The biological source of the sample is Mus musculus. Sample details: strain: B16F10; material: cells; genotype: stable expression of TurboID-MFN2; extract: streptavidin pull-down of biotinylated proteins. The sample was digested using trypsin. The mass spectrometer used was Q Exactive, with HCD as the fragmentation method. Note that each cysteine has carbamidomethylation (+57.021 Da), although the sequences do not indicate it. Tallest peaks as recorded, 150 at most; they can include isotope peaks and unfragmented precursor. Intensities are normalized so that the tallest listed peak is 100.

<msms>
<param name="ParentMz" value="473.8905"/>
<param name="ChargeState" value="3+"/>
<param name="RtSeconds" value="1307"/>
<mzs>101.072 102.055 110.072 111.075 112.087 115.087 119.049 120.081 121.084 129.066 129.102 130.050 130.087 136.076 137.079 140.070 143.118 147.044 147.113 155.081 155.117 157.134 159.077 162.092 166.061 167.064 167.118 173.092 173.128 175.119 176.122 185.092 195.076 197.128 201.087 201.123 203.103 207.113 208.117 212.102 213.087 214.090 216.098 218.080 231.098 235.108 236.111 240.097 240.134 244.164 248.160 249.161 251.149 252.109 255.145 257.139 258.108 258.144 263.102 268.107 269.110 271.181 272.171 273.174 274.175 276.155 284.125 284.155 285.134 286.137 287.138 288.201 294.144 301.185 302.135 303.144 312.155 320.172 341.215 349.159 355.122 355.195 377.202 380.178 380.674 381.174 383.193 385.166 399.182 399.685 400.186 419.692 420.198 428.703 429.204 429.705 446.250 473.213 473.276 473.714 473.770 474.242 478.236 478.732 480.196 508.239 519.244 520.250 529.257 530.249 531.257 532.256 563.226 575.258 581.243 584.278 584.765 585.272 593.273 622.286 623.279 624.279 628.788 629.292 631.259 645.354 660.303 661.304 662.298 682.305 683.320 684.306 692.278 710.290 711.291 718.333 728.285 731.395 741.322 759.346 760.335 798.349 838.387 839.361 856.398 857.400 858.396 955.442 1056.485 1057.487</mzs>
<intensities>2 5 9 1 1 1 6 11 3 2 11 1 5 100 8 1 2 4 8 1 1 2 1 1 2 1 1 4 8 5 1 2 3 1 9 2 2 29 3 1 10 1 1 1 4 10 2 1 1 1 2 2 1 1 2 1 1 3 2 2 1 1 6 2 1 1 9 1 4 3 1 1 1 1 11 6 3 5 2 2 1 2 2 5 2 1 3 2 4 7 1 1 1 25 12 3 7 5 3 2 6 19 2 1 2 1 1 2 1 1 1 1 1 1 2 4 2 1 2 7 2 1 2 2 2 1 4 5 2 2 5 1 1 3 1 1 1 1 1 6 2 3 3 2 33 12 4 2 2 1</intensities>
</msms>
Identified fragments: 147.113 y1 +K; 276.155 y2 +E; 377.202 y3 +T; 508.239 y4 +M; 622.286 y5 +N; 759.346 y6 +H; 380.178 y6 2+; 856.398 y7 +P; 428.703 y7 2+; 478.236 y8 2+ +V; 593.273 y10 2+ +ET; 235.108 b2 +YA; 399.685 b7 2+; 129.102 y1-H2O; 130.087 y1-NH3; 258.144 y2-H2O; 741.322 y6-H2O; 838.387 y7-H2O; 839.361 y7-NH3; 419.692 y7-H2O 2+; 520.250 y9-NH3 2+; 584.278 y10-H2O 2+; 584.765 y10-NH3 2+; 207.113 a2; 173.092 int. AE-CO; 173.128 int. TV-CO; 197.128 int. VP; 201.087 int. AE; 201.123 int. TV; 203.103 int. ET-CO; 213.087 int. ET-H2O; 231.098 int. ET; 252.109 int. HN; 284.125 int. AET-H2O; 302.135 int. AET; 349.159 int. PHN; 710.290 int. PHNMTE; 102.055 E immonium; 110.072 H immonium; 136.076 Y immonium; 111.075 H immonium isotope; 137.079 Y immonium isotope; 208.117 a2 isotope; 214.090 int. ET-H2O isotope; 236.111 b2 isotope; 400.186 b7 2+ isotope; 420.198 y7-H2O 2+ isotope; 429.204 y7 2+ isotope; 429.705 y7 2+ 2nd isotope; 585.272 y10-NH3 2+ isotope; 711.291 int. PHNMTE isotope; 857.400 y7 isotope; 858.396 y7 2nd isotope
Top hit: YAETVPHNMTEK
Confidence: 99%
Modifications: none | Elemental formula: C61H94N16O21S | Calculated monoisotopic mass: 1418.6500 Da | Mass error: -0.2 ppm | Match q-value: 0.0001 | Protein: General transcription factor IIH subunit 1 (Gtf2h1, Q9DBA9) | Residues: 206-217 | Protein's organism: Mus musculus | Observed mass: 1418.650 Da